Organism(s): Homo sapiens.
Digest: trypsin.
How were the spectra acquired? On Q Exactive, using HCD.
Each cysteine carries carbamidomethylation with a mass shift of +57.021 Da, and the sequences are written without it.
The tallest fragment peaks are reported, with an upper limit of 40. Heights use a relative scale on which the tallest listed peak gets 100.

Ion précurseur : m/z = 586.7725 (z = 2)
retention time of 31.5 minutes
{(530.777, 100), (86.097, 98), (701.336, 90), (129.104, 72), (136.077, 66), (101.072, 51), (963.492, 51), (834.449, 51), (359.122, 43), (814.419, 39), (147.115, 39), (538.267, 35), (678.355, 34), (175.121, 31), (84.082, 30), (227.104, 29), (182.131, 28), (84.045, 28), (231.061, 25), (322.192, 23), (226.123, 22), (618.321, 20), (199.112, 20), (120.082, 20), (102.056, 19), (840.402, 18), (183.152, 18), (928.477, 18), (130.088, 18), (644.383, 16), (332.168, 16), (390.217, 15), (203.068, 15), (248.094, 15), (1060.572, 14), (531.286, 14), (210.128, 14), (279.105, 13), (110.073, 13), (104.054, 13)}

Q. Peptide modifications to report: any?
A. None.

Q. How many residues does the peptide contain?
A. It contains 9 residues.

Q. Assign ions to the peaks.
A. y1 at 175.121 | y2 at 322.192 | y4 at 538.267 | y5 at 701.336 | y6 at 814.419 | b2 at 231.061 | b3 at 359.122 | a2 at 203.068 | imm. E-H2O at 84.045 | imm. L/I at 86.097 | imm. Q at 101.072 | imm. E at 102.056 | imm. F at 120.082 | imm. Y at 136.077

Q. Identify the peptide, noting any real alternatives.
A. DDQIYSEFR
Confidence in the match: confident, 99%

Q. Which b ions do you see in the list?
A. b2 and b3.